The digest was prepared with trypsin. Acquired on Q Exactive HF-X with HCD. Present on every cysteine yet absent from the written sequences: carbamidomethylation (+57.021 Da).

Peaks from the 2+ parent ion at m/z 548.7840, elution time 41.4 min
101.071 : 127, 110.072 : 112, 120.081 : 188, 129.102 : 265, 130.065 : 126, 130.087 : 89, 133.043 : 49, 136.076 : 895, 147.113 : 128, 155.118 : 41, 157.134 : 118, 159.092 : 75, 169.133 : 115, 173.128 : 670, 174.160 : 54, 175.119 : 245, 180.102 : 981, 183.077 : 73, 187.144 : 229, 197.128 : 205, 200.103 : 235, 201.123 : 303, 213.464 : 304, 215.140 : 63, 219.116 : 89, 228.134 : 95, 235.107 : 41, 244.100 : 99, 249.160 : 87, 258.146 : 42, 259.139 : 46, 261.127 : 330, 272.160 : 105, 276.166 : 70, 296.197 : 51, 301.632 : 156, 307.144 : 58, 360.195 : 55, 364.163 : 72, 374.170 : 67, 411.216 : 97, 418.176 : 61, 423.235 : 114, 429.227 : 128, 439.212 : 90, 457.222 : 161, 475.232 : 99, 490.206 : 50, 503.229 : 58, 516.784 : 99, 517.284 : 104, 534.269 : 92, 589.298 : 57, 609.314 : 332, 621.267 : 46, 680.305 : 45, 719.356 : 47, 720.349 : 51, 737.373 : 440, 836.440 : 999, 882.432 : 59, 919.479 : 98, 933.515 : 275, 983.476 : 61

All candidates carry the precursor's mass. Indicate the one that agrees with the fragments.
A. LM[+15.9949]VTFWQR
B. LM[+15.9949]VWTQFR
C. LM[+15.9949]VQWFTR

Answer: C
Matched b and y ion counts: 6 for A, 6 for B and 9 for C.

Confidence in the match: 99%
Explained peaks:
101.07  Q immonium
120.08  F immonium
159.09  W immonium
175.12  y1
197.13  b2-CH4SO
259.14  y2-NH3
261.13  b2
276.17  y2
296.20  b3-CH4SO
360.20  b3
423.24  y3
516.78  prec-CH4SO²⁺
517.28  prec-CH4SO²⁺ iso1
609.31  y4
719.36  y5-H2O
720.35  y5-NH3
737.37  y5
836.44  y6
919.48  y7-CH4SO
983.48  y7